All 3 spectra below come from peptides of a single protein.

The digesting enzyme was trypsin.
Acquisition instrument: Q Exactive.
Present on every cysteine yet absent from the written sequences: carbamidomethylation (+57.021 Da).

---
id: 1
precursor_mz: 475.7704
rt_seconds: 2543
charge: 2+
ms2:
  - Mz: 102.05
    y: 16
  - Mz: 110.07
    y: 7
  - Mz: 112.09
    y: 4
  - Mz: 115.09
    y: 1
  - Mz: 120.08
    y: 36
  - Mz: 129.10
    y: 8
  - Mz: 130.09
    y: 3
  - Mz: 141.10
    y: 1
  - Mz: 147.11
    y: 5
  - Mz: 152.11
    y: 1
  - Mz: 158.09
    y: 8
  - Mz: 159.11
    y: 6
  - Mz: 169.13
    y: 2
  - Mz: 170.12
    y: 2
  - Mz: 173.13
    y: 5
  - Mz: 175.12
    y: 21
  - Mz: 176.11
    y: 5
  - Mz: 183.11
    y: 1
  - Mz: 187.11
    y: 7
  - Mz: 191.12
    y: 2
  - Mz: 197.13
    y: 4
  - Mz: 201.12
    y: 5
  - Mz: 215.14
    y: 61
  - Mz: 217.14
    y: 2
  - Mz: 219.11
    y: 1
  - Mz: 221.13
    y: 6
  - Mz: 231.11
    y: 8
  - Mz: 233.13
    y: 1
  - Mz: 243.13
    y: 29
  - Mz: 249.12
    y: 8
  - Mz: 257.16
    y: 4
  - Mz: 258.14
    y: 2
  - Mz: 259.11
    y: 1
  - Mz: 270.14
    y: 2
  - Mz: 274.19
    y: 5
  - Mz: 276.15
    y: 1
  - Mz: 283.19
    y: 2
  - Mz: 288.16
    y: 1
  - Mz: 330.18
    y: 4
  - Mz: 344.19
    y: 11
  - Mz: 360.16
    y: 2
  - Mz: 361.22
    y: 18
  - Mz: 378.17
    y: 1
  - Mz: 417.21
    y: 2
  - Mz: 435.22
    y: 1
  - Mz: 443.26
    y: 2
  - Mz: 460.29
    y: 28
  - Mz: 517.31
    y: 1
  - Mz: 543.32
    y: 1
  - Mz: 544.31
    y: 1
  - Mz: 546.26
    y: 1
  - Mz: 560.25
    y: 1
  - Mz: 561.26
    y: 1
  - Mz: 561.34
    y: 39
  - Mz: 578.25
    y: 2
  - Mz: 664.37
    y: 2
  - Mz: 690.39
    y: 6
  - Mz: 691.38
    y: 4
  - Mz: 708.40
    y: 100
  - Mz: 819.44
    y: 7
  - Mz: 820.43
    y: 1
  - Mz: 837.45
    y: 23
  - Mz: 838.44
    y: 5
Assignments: 175.12: y1 +R, 274.19: y2 +V, 361.22: y3 +S, 460.29: y4 +V, 561.34: y5 +T, 708.40: y6 +F, 837.45: y7 +E, 243.13: b2 +LE, 158.09: y1-NH3, 257.16: y2-NH3, 344.19: y3-NH3, 443.26: y4-NH3, 543.32: y5-H2O, 544.31: y5-NH3, 690.39: y6-H2O, 691.38: y6-NH3, 819.44: y7-H2O, 215.14: a2, 159.11: int. VS-CO, 173.13: int. TV-CO, 183.11: int. TV-H2O, 187.11: int. VS, 201.12: int. TV, 221.13: int. FT-CO, 231.11: int. FT-H2O, 249.12: int. FT, 270.14: int. TVS-H2O, 288.16: int. TVS, 360.16: int. EFT-H2O, 378.17: int. EFT, 435.22: int. FTVS, 102.05: imm E, 112.09: imm R-NH3, 120.08: imm F
Best match: LEFTVSVR [near certain, 99%]

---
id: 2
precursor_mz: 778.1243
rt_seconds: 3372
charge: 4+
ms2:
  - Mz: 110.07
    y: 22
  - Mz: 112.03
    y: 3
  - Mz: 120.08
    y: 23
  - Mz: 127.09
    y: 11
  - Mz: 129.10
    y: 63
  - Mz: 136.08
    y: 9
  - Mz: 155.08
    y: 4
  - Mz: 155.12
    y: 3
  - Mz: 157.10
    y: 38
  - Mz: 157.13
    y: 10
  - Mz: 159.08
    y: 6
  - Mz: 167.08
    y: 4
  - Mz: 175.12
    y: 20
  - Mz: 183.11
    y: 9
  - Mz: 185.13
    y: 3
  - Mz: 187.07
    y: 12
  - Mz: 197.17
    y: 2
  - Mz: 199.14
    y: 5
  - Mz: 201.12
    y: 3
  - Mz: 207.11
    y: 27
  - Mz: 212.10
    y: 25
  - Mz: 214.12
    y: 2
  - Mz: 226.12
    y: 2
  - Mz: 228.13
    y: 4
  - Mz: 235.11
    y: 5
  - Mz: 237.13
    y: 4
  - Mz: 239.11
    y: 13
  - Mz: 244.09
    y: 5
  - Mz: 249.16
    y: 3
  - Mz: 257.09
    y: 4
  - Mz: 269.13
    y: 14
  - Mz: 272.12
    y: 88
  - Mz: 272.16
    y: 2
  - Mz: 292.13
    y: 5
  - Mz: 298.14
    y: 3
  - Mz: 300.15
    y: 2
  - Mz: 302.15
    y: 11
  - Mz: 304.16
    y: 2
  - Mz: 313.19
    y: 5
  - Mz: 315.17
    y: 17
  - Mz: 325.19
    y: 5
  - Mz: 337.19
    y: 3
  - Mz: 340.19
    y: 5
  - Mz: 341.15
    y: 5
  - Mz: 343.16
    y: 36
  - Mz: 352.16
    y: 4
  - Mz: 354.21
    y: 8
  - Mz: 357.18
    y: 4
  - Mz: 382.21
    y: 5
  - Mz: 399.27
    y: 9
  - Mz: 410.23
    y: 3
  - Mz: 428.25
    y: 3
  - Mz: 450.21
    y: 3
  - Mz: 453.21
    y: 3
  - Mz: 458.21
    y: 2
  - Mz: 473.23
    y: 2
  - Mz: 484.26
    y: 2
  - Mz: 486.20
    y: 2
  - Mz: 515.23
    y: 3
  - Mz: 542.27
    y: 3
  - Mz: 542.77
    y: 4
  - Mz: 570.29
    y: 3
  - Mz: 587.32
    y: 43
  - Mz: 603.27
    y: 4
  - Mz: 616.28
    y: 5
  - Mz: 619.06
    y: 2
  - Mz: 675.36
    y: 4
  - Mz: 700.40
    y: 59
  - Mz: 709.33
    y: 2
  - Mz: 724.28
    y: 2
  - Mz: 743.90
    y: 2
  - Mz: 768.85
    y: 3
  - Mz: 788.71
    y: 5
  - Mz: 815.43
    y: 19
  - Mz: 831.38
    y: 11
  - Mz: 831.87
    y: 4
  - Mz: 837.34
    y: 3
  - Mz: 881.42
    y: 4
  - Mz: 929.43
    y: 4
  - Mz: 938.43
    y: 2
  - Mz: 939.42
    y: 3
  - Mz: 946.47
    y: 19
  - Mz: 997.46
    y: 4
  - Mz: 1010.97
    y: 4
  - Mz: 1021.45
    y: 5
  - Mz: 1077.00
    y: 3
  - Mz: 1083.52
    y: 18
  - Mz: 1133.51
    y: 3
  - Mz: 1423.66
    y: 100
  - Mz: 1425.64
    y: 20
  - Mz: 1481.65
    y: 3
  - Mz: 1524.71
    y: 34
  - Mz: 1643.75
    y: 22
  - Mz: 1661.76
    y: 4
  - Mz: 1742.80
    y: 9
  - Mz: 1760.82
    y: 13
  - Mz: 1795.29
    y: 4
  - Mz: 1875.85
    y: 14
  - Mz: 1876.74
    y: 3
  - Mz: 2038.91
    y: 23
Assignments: 175.12: y1 +R, 304.16: y2 +E, 587.32: y5 +PSV, 700.40: y6 +I, 815.43: y7 +D, 946.47: y8 +M, 1083.52: y9 +H, 542.27: y9²⁺, 1423.66: y12 +PNE, 1524.71: y13 +T, 1661.76: y14 +H, 831.38: y14²⁺, 1760.82: y15 +V, 1875.85: y16 +D, 938.43: y16²⁺, 2038.91: y17 +Y, 157.10: b2 +GV, 272.12: b3 +D, 343.16: b4 +A, 473.23: y4-NH3, 570.29: y5-NH3, 929.43: y8-NH3, 1643.75: y14-H2O, 1742.80: y15-H2O, 1010.97: y17-H2O²⁺, 129.10: a2, 315.17: a4, 127.09: int. GP-CO, 155.08: int. GP, 157.13: int. AI-CO, 159.08: int. DA-CO, 183.11: int. IS-H2O, 185.13: int. AI, 187.07: int. DA, 201.12: int. IS, 207.11: int. SF-CO, 212.10: int. PN, 228.13: int. NL, 235.11: int. SF, 237.13: int. VH, 239.11: int. HT, 244.09: int. NE, 292.13: int. SFG, 300.15: int. DAI, 302.15: int. FGP, 325.19: int. PNL, 341.15: int. PNE, 352.16: int. DVH, 382.21: int. GPNL, 450.21: int. HTPN, 453.21: int. DVHT, 515.23: int. YDVH, 603.27: int. PNLYD, 724.28: int. PNEHMD, 120.08: imm F, 136.08: imm Y
Best match: GVDAISFGPNLYDVHTPNEHMDIPSVER [near certain, 99%]

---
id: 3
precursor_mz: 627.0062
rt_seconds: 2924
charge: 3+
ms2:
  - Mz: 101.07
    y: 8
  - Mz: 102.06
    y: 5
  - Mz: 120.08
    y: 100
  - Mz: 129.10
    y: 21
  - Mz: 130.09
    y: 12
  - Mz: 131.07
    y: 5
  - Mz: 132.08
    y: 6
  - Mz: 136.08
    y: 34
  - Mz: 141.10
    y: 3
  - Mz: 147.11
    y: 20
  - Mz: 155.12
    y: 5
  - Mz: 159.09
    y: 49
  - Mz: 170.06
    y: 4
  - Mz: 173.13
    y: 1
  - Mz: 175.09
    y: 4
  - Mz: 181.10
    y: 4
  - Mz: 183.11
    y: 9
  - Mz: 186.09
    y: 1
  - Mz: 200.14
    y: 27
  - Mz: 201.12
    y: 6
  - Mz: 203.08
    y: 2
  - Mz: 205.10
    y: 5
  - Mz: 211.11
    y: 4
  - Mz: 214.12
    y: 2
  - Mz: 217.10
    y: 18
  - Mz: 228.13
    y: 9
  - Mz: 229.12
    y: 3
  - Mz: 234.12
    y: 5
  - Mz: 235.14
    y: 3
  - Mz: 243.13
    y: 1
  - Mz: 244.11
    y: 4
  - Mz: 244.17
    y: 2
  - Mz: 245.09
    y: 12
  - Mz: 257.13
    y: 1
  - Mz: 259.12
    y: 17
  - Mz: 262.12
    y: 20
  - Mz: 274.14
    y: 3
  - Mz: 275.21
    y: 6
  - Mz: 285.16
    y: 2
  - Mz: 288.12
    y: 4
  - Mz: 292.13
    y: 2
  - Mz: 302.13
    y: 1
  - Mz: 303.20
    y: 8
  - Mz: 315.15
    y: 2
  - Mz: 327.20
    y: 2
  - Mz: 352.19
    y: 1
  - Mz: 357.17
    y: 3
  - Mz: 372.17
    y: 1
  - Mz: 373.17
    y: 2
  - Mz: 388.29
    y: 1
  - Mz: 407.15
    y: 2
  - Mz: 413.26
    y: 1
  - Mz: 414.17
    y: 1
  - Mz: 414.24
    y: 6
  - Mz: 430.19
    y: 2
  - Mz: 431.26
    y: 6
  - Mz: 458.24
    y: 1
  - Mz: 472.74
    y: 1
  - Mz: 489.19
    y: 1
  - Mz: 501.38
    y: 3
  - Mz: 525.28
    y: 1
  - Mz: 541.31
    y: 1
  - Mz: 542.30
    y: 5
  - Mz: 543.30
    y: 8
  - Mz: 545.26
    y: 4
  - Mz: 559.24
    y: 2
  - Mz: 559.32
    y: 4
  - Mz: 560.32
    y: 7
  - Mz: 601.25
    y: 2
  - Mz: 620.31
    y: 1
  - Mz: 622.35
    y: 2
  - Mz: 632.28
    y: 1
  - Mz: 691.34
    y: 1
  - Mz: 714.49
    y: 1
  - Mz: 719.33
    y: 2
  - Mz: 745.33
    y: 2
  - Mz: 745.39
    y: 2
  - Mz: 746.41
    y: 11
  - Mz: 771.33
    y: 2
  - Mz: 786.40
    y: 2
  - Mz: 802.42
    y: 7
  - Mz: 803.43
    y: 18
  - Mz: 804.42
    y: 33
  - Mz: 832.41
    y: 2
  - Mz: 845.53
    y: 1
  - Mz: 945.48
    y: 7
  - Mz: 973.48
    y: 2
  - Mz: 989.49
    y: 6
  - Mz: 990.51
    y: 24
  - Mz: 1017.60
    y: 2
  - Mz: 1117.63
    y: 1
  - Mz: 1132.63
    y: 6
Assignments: 147.11: y1 +K, 275.21: y2 +K, 388.29: y3 +I, 501.38: y4 +I, 714.49: y6 +NV, 845.53: y7 +M, 1017.60: y9 +TA, 1132.63: y10 +D, 228.13: b2 +NL, 357.17: b3 +E, 129.10: y1-H2O, 130.09: y1-NH3, 622.35: y11-NH3²⁺, 211.11: b2-NH3, 200.14: a2, 101.07: imm Q, 102.06: imm E, 136.08: imm Y
Best match: NLEVYQDTAMNVIIKK [near certain, 99%]

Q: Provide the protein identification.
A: Cytosol non-specific dipeptidase (TPE_1481, S6A3Z7, Treponema pedis).

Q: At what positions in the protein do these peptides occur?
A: NLEVYQDTAMNVIIKK (44-59), LEFTVSVR (355-362), GVDAISFGPNLYDVHTPNEHMDIPSVER (440-467).

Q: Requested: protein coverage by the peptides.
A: Out of 481 residues, 52; that is 11%.